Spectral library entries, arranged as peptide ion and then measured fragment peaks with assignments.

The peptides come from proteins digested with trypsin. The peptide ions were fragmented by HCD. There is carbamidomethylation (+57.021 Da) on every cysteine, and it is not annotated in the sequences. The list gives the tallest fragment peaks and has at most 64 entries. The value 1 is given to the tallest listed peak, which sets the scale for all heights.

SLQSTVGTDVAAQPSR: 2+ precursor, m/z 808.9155
143.181:0.01
173.128:0.13 a2
175.119:0.03 y1
178.318:0.04
198.087:0.03 int. QS-18
201.123:0.09 b2
216.098:0.05 int. QS
218.150:0.01
242.150:0.03 int. LQ
270.145:0.03
281.124:0.03
299.135:0.03 int. QST-18
311.171:0.02 b3-18
317.146:0.01 int. QST
329.182:0.12 b3
342.177:0.02 y3-17
353.182:0.02
357.177:0.01 int. DVAA
359.204:0.30 y3
371.192:0.02
381.177:0.01
383.229:0.01
398.203:0.05 b4-18
399.188:0.01 b4-17
416.214:0.04 b4
428.251:0.02
452.250:0.02
463.230:0.02
464.214:0.02
469.252:0.02 y4-18
470.235:0.01 y4-17
470.261:0.01
471.257:0.01
481.241:0.09
487.262:0.09 y4
499.251:0.08 b5-18
517.262:0.02 b5
558.299:0.10 y5
562.298:0.01
580.309:0.06
598.320:0.07 b6-18
616.330:0.01 b6
629.336:0.15 y6
637.330:0.01
655.341:0.01 b7-18
690.847:0.02
699.852:0.07 y14-18^2
728.405:0.16 y7
843.431:0.14 y8
944.479:0.16 y9
983.490:0.05 y10-18
1001.501:1.00 y10
1041.518:0.01 b11-18
1082.558:0.03 y11-18
1100.569:0.42 y11
1114.564:0.01
1183.605:0.02 y12-18
1201.616:0.19 y12
1252.626:0.05
1270.636:0.04 y13-18
1288.648:0.35 y13
1399.682:0.02 y14-17
1416.705:0.03 y14
Assignment confidence: 99%